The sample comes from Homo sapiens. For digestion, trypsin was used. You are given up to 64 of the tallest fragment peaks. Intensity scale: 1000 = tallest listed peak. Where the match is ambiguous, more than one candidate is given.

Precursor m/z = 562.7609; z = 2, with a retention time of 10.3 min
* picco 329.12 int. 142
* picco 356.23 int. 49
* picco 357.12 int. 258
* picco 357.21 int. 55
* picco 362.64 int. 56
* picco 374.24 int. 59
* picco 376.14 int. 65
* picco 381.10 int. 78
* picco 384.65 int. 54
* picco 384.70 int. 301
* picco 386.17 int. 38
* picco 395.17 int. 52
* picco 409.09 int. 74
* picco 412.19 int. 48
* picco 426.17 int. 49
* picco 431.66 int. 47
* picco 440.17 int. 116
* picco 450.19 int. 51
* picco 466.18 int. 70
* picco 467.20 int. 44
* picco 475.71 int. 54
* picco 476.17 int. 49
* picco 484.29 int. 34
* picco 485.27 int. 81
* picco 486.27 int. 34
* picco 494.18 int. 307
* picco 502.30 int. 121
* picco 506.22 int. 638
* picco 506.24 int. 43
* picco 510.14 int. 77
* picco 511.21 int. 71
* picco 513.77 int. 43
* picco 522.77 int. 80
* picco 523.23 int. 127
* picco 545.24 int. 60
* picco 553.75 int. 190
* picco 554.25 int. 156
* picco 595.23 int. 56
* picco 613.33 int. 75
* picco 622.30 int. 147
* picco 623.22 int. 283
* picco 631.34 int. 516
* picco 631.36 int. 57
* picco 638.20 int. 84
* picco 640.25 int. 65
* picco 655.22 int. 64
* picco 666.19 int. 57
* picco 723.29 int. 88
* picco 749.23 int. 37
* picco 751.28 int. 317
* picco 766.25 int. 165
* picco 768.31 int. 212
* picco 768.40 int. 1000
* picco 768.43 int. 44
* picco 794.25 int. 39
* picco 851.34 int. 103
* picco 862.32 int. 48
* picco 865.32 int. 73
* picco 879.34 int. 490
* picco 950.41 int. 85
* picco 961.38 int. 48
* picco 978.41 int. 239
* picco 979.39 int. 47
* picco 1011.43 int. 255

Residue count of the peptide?
Peptide length = 8 residues.

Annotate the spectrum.
y3+ (374.24); y4+ (502.30); y5+ (631.34); y6+ (768.40); y6++ (384.70); y7+ (1011.43); y7++ (506.22); b2+ (357.12); b3+ (494.18); b4+ (623.22); b5+ (751.28); b5++ (376.14); b6+ (879.34); b6++ (440.17); b7+ (978.41); y3-H2O+ (356.23); y3-NH3+ (357.21); y4-H2O+ (484.29); y4-NH3+ (485.27); y5-H2O+ (613.33); b3-H2O+ (476.17); b6-NH3+ (862.32); b6-NH3++ (431.66); b7-NH3+ (961.38); a2+ (329.12); a3+ (466.18); a4+ (595.23); a5+ (723.29); a6+ (851.34); a7+ (950.41); precursor-H3PO4++ (513.77); precursor-H2O++ (553.75); precursor-NH3++ (554.25); int(Y(ph)H) (381.10); int(EQQ) (386.17); int(HEQ) (395.17); int(Y(ph)HE) (510.14); int(HEQQ) (523.23); int(Y(ph)HEQ) (638.20)

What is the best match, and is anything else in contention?
  IY(ph)HEQQVK: 99%